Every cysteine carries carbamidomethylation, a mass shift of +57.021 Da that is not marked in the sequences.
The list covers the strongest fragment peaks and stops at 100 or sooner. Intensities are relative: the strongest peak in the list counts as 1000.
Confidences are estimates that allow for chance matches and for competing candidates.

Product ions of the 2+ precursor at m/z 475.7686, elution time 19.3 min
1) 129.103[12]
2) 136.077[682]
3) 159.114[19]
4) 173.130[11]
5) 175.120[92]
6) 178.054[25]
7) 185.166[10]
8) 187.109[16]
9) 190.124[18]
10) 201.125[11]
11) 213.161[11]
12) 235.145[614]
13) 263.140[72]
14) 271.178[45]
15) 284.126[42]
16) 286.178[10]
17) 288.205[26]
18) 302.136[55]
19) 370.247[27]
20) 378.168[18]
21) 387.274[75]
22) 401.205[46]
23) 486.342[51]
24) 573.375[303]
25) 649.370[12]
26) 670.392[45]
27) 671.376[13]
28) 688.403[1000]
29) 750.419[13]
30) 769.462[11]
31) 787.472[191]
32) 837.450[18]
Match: YVDSVVIR (prob. 99%)
PTMs: none; Calculated mass: 949.5233 Da; Precursor mass error: -0.7 ppm; Intensity explained: 97%; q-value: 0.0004
Labelled peaks:
175.120	y1
288.205	y2
387.274	y3
486.342	y4
573.375	y5
688.403	y6
787.472	y7
263.140	b2
378.168	b3
271.178	y2-NH3
370.247	y3-NH3
670.392	y6-H2O
671.376	y6-NH3
769.462	y7-H2O
235.145	a2
159.114	internal SV-CO
185.166	internal VI-CO
187.109	internal SV
213.161	internal VI
284.126	internal VDS-H2O
286.178	internal SVV
302.136	internal VDS
401.205	internal VDSV
136.077	immonium Y

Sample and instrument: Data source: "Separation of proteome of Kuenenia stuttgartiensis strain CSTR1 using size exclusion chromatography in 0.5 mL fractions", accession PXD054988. Sampled organism(s): Candidatus Kuenenia stuttgartensis. The sample: run type: fraction series; strain: CSTR1; material: cell extract; extract: size exclusion fraction F18 (0.5 mL); fraction: F18. Proteins were proteolysed with trypsin. Mass spectrometer Orbitrap Fusion, fragmentation HCD.